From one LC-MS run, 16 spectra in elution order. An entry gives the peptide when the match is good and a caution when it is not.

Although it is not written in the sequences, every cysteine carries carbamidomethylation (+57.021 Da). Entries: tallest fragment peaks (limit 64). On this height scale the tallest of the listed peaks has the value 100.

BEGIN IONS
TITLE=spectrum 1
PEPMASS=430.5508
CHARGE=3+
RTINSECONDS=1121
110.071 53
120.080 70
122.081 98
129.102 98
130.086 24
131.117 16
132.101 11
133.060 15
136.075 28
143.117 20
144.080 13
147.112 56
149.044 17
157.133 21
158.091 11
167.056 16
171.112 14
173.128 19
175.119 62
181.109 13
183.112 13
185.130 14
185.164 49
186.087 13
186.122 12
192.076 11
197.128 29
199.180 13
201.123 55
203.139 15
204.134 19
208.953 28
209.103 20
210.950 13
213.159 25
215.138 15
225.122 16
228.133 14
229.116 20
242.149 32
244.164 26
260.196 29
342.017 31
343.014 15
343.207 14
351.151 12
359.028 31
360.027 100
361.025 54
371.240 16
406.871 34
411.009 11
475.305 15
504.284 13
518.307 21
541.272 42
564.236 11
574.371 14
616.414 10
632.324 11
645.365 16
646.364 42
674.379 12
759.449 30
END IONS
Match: AHYREDFPVR
Assignment confidence: low, 60%
Peaks accounted for: H immonium 110.07, F immonium 120.08, Y immonium 136.08, y1-NH3 158.09, y1 175.12, a2 181.11, y3++ 186.12, b2 209.10, y3 371.24, y9+++ 406.87, y4 518.31, y8++ 541.27, int(YRED) 564.24

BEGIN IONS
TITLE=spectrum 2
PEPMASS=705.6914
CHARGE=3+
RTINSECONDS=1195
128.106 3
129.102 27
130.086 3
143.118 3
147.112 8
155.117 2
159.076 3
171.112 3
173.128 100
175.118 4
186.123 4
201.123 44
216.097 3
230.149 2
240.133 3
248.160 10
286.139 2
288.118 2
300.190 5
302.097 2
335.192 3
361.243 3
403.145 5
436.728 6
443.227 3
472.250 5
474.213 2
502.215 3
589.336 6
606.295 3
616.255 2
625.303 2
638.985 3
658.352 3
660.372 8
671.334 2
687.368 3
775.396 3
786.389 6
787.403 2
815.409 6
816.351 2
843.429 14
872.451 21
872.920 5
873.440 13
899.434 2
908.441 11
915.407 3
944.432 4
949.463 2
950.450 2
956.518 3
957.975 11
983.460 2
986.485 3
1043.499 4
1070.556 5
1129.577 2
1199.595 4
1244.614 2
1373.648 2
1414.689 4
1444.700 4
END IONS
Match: TVVAEAGSAGE[Methyl]AAIQGDENLAK
Assignment confidence: very low, 25%
Alternatives: TVVAEAGSAGEAAIQGD[Methyl]ENLAK [very low, 5%]
Peaks accounted for (best match): y1-H2O 129.10, y1-NH3 130.09, int(VA-CO) 143.12, y1 147.11, int(SA) 159.08, int(VA) 171.11, a2 173.13, b2 201.12, int(AGS) 216.10, int(E[Methyl]AA) 286.14, b3 300.19, int(GDE) 302.10, y20+++ 638.99, y6-H2O 671.33, b9 786.39, b10 843.43, y18++ 872.92, y19-H2O++ 899.43, y19++ 908.44, y20-NH3++ 949.46, y20++ 957.98, b11 986.49, y11 1129.58

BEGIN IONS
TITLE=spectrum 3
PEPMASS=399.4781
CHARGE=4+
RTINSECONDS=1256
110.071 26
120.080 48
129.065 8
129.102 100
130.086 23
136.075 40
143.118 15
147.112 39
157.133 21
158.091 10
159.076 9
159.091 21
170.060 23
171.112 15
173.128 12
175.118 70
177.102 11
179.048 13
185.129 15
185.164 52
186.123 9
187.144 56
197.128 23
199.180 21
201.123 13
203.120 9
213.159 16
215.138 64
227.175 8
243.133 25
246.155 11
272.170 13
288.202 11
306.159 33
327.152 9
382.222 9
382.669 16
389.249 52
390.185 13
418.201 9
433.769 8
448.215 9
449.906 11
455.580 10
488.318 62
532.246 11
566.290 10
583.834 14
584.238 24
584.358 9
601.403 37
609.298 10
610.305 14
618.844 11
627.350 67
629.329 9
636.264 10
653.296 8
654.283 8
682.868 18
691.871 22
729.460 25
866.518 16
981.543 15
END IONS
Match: VLESGKDHQIVTLR
Assignment confidence: high, 99%
Elemental formula: C69H119N21O22; Monoisotopic mass: 1593.8839 Da; Cleavages seen: 11 of 13; Residues whose order the peaks leave open: V1-L2, G5-K6
Peaks accounted for: H immonium 110.07, y1-NH3 158.09, y1 175.12, a2 185.16, y3-H2O++ 186.12, b2 213.16, y2 288.20, y3 389.25, y4 488.32, y10++ 583.83, y5 601.40, y11++ 627.35, y12-H2O++ 682.87, y12++ 691.87, y6 729.46, y7 866.52, y8 981.54

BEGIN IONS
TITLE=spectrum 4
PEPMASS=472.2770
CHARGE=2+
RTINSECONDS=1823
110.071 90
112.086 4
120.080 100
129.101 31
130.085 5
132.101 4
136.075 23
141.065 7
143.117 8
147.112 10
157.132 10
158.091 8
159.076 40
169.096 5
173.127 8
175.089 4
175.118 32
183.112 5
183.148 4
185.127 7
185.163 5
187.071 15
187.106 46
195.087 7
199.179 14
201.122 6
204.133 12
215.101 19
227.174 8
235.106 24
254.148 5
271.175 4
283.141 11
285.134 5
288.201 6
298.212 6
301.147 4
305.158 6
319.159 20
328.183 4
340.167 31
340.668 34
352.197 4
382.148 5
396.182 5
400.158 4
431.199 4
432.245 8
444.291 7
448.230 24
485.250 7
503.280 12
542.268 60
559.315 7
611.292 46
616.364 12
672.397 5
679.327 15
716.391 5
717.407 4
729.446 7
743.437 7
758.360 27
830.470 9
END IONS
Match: DVILALN[Deamidated]GK
Assignment confidence: high, 98%
Elemental formula: C42H74N10O14; Monoisotopic mass: 942.5386 Da; Cleavages seen: 7 of 8; Residues whose order the peaks leave open: D1-V2
Peaks accounted for: y1-H2O 129.10, y1-NH3 130.09, y1 147.11, a2 187.11, y2 204.13, b2 215.10, y3-H2O 301.15, y3 319.16, b3 328.18, y4 432.25, y5 503.28, y6 616.36, y7 729.45

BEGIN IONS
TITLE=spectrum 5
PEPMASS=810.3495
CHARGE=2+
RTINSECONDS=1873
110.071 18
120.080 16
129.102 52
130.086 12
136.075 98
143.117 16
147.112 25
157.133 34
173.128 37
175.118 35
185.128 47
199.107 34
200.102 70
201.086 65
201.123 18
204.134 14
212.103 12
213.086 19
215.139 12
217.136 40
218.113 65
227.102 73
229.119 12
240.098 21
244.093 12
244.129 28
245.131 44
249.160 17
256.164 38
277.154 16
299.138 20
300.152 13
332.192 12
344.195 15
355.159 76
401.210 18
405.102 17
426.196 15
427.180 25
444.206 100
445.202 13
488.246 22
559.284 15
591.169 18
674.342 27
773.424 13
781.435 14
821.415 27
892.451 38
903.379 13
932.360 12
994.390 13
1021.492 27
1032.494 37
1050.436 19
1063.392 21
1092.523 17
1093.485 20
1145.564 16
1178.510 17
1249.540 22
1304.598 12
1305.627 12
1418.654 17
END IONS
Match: MIVEGECDELPEQA
Assignment confidence: fairly high, 90%
Elemental formula: C66H106N16O27S2; Monoisotopic mass: 1618.6855 Da; Cleavages seen: 5 of 13; Residues whose order the peaks leave open: M1-I2, E4-E9, P11-E12, Q13-A14
Peaks accounted for: y2-H2O 200.10, y2-NH3 201.09, a2 217.14, y2 218.11, b2 245.13, b3 344.20, int(PEQ) 355.16, int(ECD) 405.10, y4-H2O 426.20, y4-NH3 427.18, y4 444.21, b9 1063.39

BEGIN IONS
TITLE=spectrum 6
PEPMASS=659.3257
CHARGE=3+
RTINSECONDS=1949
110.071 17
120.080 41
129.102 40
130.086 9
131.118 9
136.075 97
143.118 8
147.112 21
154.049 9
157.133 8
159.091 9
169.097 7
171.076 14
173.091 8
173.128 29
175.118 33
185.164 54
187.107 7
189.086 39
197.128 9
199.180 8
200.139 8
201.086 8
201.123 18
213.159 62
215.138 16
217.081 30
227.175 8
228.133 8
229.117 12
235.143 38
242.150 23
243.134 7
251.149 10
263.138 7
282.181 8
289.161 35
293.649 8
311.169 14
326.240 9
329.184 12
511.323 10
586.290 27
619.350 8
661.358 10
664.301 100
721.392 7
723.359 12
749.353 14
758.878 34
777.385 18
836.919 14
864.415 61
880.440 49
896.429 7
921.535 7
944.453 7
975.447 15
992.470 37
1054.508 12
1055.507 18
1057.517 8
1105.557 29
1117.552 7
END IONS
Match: SESGVAELEITEGEDRVR
Assignment confidence: fairly high, 90%
Elemental formula: C80H134N24O34; Monoisotopic mass: 1974.9494 Da; Cleavages seen: 5 of 17; Residues whose order the peaks leave open: S1-E2, G4-V5, E7-V17
Peaks accounted for: y1 175.12, a2 189.09, b2 217.08, y12++ 723.36, y13++ 758.88, y15++ 836.92, y16++ 880.44, y9-NH3 1057.52

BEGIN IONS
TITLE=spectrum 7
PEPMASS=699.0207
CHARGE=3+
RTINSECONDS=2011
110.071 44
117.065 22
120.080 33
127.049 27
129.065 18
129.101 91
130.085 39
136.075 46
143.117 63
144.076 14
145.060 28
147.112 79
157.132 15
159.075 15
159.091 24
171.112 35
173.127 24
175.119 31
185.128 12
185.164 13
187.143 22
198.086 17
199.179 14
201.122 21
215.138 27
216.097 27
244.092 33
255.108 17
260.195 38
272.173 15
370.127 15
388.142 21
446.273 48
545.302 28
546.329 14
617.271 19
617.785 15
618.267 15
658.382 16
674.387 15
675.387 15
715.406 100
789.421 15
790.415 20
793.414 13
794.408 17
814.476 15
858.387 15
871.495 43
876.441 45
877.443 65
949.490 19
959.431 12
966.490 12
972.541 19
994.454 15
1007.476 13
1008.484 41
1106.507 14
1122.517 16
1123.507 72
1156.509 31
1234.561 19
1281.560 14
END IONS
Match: GLETGHN[Deamidated]GLNETGVGIEQLR
Assignment confidence: low, 60%
Alternatives: GLETGHNGLN[Deamidated]ETGVGIEQLR [very low, 20%]
Peaks accounted for (best match): H immonium 110.07, a2 143.12, b2 171.11, y1 175.12, y4 545.30, y5 658.38, y6 715.41, y7 814.48, y8 871.50, y9 972.54, b10 994.45, b11 1123.51, b13 1281.56

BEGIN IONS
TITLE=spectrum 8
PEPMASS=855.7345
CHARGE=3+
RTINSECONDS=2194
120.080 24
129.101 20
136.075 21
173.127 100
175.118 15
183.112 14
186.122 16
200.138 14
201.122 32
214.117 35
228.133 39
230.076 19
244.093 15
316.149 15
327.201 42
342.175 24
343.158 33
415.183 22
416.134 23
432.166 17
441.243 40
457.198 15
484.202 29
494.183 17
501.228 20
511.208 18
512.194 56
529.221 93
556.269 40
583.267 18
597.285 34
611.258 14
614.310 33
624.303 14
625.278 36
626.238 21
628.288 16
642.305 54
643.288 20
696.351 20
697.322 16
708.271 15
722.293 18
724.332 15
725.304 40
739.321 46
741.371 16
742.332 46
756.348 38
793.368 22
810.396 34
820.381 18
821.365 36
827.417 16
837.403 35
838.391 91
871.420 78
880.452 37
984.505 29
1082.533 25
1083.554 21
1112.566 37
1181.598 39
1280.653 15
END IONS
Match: TVDTNCDPDVIDHVIPANDDAIR
Assignment confidence: fairly high, 90%
Elemental formula: C106H169N31O41S; Monoisotopic mass: 2564.1813 Da; Cleavages seen: 6 of 22; Residues whose order the peaks leave open: T1-V2, T4-D7, P8-V14, P16-I22
Peaks accounted for: a2 173.13, y1 175.12, b2-H2O 183.11, b2 201.12, b3 316.15, y8 871.42, y16++ 880.45, y9 984.51

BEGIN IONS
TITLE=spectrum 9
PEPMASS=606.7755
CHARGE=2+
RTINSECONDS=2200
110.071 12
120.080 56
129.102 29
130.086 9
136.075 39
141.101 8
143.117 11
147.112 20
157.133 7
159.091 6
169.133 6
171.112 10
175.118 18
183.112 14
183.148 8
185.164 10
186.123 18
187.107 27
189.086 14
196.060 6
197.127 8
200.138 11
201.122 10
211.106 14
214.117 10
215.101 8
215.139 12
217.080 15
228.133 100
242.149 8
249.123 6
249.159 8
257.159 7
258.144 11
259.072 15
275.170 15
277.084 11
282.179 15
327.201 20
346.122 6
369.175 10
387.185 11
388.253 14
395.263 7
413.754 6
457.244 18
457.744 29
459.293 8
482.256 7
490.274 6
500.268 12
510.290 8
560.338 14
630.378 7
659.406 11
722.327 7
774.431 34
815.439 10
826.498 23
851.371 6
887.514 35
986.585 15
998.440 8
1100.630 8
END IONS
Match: DVFEMELSDK
Assignment confidence: medium, 75%
Peaks accounted for: F immonium 120.08, y1-H2O 129.10, y1-NH3 130.09, y1 147.11, a2 187.11, b2 215.10, y6 722.33, y7 851.37, y8 998.44

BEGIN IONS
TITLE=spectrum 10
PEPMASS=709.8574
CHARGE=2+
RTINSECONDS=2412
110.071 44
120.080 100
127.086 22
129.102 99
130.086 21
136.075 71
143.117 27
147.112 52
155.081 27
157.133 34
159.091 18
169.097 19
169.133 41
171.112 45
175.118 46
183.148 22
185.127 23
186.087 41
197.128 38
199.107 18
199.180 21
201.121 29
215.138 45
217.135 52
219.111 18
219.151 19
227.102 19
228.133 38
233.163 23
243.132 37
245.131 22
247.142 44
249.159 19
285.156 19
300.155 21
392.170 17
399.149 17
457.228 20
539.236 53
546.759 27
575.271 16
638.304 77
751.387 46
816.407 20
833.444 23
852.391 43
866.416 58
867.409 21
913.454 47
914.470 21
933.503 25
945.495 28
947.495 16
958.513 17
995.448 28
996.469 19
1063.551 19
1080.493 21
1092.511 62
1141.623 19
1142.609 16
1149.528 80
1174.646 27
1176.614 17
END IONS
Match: unidentified

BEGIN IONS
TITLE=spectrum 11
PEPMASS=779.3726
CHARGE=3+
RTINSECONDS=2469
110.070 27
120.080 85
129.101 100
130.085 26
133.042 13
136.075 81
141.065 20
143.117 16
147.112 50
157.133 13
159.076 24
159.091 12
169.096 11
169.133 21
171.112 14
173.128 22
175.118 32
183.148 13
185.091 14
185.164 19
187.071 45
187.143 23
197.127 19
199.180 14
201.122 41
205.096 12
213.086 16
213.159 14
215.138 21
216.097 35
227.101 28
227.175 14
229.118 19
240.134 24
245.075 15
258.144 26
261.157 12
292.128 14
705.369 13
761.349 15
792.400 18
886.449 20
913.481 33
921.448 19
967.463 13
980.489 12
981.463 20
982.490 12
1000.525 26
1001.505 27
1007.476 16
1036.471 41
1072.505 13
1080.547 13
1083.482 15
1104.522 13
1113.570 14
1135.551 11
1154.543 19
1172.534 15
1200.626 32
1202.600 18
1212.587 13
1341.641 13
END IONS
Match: unassigned

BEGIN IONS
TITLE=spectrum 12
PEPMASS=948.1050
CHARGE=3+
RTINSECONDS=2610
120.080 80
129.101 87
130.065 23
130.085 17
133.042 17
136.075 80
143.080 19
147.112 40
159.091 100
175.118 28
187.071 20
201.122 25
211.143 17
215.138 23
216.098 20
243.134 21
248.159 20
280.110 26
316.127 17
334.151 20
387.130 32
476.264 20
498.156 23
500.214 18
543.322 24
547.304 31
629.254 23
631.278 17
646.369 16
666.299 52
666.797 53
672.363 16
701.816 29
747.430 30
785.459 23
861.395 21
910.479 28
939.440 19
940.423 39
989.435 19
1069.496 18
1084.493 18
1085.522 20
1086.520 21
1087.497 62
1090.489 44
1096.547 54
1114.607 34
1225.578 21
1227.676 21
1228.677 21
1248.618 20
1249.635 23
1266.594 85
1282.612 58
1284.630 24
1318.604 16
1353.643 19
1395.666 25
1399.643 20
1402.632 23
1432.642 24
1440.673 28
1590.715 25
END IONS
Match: AAGDKPEN[Deamidated]GVFWESAGEGEYTVADITK
Assignment confidence: fairly high, 85%
Elemental formula: C125H184N30O46; Monoisotopic mass: 2841.2981 Da; Cleavages seen: 15 of 26; Residues whose order the peaks leave open: G3-V10, W12-E13, G18-E19, D24-I25
Peaks accounted for: F immonium 120.08, y1-H2O 129.10, y1-NH3 130.09, Y immonium 136.08, b2 143.08, y1 147.11, W immonium 159.09, int(GE) 187.07, int(TV) 201.12, int(IT) 215.14, int(SAG) 216.10, y2 248.16, int(WE) 316.13, int(FW) 334.15, y4 476.26, y5 547.30, y6 646.37, b13++ 701.82, y7 747.43, y8 910.48, b10 940.42, b11-H2O 1069.50, b11 1087.50, y10 1096.55, y11 1225.58, y12 1282.61, y13 1353.64, b13 1402.63, y14 1440.67

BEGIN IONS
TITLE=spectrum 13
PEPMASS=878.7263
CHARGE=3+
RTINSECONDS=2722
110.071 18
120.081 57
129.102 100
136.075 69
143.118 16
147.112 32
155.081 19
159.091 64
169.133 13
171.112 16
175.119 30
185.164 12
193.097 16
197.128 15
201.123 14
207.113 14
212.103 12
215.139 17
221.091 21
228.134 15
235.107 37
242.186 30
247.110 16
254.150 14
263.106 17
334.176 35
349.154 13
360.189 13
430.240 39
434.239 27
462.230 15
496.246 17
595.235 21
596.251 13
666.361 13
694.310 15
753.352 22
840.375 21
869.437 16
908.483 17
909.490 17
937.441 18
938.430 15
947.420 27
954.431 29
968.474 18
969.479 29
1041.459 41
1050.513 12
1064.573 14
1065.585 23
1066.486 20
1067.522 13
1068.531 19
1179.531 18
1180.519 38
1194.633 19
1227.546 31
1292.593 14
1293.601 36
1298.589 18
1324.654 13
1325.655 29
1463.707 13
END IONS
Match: SFVMFAGPPDQSAAWSNSGAEGTYR picked at isotope +1
Assignment confidence: fairly high, 85%
Elemental formula: C116H165N31O38S; Monoisotopic mass: 2632.1653 Da; Cleavages seen: 11 of 24; Residues whose order the peaks leave open: S1-F2, M4-G7, P8-A13, G19-E21, G22-Y24
Peaks accounted for: F immonium 120.08, Y immonium 136.08, W immonium 159.09, y1 175.12, a2 207.11, b2 235.11, b3 334.18, y4 496.25, y7 753.35, y8 840.38, y18-H2O++ 938.43, y18++ 947.42, y9 954.43, y10 1041.46, y11 1227.55, y12 1298.59

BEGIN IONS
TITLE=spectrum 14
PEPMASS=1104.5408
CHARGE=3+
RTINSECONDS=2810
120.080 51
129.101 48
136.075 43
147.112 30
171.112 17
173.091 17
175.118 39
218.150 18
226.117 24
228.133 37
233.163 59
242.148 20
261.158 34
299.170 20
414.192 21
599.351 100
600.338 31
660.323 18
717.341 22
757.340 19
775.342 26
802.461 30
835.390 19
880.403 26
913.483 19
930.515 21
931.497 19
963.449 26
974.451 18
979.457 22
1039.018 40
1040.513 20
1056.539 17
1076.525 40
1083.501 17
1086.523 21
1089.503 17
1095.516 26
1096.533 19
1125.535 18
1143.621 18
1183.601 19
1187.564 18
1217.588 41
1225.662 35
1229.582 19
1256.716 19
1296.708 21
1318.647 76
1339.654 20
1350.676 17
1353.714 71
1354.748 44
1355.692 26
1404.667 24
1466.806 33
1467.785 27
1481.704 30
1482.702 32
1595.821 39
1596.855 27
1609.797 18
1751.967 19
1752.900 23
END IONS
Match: FIATAEMLGQGDPLEQKYPLEVYGYHGAGR picked at isotope +1
Assignment confidence: fairly high, 90%
Elemental formula: C150H224N38O45S; Monoisotopic mass: 3309.6128 Da; Cleavages seen: 13 of 29; Residues whose order the peaks leave open: F1-I2, A3-E6, M7-L8, G9-G11, P13-Q16, P19-E21, Y25-G29
Peaks accounted for: F immonium 120.08, Y immonium 136.08, y1 175.12, a2 233.16, b2 261.16, int(LGQ) 299.17, y6 660.32, y7 717.34, y8 880.40, y9 979.46, y18++ 1039.02, y19++ 1096.53, y22++ 1217.59, y12 1318.65, y24++ 1339.65, y13 1481.70, y13 iso1 1482.70, y14 1609.80

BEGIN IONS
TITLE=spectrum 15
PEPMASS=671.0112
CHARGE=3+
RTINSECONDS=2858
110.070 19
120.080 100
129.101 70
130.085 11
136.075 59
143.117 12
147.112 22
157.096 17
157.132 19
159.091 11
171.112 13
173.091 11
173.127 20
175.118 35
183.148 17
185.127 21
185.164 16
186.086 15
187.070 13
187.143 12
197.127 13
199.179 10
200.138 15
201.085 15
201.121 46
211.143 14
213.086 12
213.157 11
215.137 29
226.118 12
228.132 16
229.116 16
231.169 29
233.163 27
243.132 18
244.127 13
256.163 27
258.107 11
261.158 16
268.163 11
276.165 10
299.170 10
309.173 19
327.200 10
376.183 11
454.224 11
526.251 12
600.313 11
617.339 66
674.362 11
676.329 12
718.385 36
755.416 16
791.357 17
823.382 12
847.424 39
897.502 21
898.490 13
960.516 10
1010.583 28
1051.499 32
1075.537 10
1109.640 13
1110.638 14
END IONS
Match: FLDKN[Deamidated]GFIDIETPMLTR
Assignment confidence: high, 98%
Elemental formula: C91H143N21O28S; Monoisotopic mass: 2010.0132 Da; Cleavages seen: 11 of 16; Residues whose order the peaks leave open: F1-L2, K4-G6, P13-L15
Peaks accounted for: F immonium 120.08, y1 175.12, a2 233.16, b4-NH3++ 244.13, b2 261.16, y2 276.17, y5++ 309.17, b3 376.18, b9++ 526.25, y5-NH3 600.31, y5 617.34, b6 676.33, y6 718.39, b7 823.38, y7 847.42, y8 960.52, b9 1051.50, y9 1075.54

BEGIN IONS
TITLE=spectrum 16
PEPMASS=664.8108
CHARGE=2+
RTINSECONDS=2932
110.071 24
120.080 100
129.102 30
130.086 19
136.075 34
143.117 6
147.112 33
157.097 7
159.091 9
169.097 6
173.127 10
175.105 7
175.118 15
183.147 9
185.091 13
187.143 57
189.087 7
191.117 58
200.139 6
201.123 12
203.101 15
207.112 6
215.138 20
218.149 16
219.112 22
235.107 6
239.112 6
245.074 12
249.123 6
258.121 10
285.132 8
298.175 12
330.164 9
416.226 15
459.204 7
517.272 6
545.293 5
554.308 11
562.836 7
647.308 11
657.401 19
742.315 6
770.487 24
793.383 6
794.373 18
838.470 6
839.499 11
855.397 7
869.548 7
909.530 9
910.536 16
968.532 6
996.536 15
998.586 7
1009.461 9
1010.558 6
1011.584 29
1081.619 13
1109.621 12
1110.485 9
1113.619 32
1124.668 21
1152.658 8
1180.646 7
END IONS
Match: AFTSEEFTHFL
Assignment confidence: medium, 80%
Peaks accounted for: H immonium 110.07, F immonium 120.08, a2 191.12, b2 219.11, y3 416.23, y4 517.27, y6 793.38, y8 1009.46

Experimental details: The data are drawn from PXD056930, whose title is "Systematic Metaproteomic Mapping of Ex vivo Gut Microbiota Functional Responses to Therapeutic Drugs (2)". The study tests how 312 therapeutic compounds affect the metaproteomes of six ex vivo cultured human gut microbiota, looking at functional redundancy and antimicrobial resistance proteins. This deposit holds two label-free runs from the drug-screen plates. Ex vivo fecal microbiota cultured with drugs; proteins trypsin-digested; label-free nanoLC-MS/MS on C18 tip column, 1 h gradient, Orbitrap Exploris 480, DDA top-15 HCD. The sample: organism: human gut metagenome; material: feces (ex vivo cultured gut microbiota). Digestion of the proteins employed trypsin. Acquisition details: instrument Orbitrap Exploris 480, fragmentation HCD.